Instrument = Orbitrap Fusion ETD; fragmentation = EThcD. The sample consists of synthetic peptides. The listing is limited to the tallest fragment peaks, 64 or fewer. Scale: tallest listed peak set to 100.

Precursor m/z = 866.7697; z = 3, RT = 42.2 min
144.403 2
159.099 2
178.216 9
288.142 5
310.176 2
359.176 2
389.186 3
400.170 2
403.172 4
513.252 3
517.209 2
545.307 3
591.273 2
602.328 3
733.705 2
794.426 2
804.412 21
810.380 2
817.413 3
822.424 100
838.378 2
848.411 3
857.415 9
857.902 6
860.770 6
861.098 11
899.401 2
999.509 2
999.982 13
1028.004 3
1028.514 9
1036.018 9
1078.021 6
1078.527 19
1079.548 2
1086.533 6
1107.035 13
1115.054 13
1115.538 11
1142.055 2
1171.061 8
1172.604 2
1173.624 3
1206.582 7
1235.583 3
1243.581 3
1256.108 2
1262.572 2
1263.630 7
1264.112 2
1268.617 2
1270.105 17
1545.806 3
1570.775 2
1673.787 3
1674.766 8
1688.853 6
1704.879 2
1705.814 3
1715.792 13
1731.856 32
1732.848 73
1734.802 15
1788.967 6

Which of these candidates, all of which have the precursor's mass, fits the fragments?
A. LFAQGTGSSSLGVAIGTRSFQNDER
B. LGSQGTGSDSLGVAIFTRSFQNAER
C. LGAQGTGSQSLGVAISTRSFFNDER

C fits best. Looking at matched b, y, c and z ions, we get 4 for A, 9 for B and 19 for C.

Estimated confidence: 99%
What each peak is: 159.099 -> z1, 288.142 -> z2, 403.172 -> z3, 517.209 -> z4, 545.307 -> c6, 602.328 -> c7, 817.413 -> c9, 860.770 -> p-H2O+++, 861.098 -> p-NH3+++, 999.509 -> z18++, 1028.004 -> z19++, 1036.018 -> y19++, 1078.021 -> y20-NH3++, 1078.527 -> z20++, 1086.533 -> y20++, 1107.035 -> z21++, 1115.054 -> y21++, 1171.061 -> z22++, 1173.624 -> c13, 1206.582 -> z23++, 1545.806 -> c17, 1788.967 -> c19